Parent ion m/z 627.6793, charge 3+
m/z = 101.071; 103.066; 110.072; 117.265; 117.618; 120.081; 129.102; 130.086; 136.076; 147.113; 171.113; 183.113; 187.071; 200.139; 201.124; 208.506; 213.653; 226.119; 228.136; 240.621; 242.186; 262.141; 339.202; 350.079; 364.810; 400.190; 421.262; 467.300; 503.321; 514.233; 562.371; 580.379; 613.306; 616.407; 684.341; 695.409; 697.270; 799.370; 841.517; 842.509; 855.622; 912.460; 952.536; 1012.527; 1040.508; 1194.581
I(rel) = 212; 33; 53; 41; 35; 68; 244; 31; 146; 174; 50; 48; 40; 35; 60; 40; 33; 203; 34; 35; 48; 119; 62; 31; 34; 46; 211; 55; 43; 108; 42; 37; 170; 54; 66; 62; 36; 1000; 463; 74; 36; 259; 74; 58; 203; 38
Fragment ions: immonium Q = 101.071, y1-H2O = 129.102, y1-NH3 = 130.086, y1 = 147.113, internal VA = 171.113, internal AD = 187.071, internal QP = 226.119, internal LK = 242.186, y2 = 262.141, internal LQP = 339.202, b6(2+) = 400.190, y7(2+) = 421.262, internal PQLK = 467.300, y4 = 503.321, b3 = 514.233, internal PQLKI = 580.379, b4 = 613.306, y5 = 616.407, b5 = 684.341, internal PQLKID = 695.409, b6 = 799.370, y7 = 841.517, b7 = 912.460, y8-NH3 = 952.536, a8 = 1012.527, b8 = 1040.508
Putative peptide: (ac)-RWEVADLQPQLKIDK
Certainty: moderate
Measured neutral mass: 1880.016 Da

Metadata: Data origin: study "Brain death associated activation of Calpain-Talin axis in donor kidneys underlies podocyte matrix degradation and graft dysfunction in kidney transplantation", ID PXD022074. Sample: Homo sapiens. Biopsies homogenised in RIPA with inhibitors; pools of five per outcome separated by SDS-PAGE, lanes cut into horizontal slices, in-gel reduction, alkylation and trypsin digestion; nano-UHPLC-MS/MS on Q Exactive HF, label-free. The sample: run type: fraction series; material: kidney cortex biopsy, pooled; fraction: gel slice 14. The digest was prepared with trypsin. Mass spectrometer: Q Exactive HF.